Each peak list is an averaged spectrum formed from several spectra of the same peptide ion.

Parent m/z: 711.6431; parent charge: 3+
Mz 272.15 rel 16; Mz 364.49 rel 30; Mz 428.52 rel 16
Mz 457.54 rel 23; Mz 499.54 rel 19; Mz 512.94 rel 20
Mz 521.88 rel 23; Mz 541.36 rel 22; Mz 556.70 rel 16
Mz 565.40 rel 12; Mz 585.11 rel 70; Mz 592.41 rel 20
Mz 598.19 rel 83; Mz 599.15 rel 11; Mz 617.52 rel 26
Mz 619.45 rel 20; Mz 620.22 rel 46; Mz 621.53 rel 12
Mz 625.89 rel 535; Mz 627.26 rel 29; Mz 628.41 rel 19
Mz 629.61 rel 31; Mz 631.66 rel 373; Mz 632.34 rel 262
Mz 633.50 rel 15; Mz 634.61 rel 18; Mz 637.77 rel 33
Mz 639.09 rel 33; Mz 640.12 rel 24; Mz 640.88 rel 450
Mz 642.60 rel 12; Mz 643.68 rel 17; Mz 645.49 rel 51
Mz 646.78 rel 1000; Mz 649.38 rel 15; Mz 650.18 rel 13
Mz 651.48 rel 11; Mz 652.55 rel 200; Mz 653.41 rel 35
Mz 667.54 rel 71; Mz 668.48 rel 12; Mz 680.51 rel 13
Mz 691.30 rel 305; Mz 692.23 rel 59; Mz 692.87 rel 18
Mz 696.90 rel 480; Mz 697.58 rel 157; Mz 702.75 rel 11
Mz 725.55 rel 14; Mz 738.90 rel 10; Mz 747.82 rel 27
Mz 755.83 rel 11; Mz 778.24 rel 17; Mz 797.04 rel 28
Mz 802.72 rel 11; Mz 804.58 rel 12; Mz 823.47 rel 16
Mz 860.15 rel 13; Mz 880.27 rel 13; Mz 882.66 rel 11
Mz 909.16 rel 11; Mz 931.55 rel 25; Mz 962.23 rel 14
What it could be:
#1 (ac)-KQELS(ph)DT(ph)SEGEVEARPK(me2)	speculative, 25%
#2 K(ac)QELS(ph)DTS(ph)EGEVEARPK(me2)	speculative, 25%
#3 (ac)-KQELS(ph)DTS(ph)EGEVEARPK(me2)	speculative, 25%
#4 (ac)-KQELSDT(ph)S(ph)EGEVEARPK(me2)	speculative, 20%
Fragment matches (first sequence):
457.54  y8++
521.88  y9++
797.04  y13++
541.36  b4
646.78  y11-H2O++
747.82  y13-H3PO4++
691.30  b5-NH3
692.23  b5-NH3 isotope

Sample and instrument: Species: Arabidopsis thaliana. Ions fragmented via CID. Fragments were measured at unit resolution, so match them within 0.5 m/z.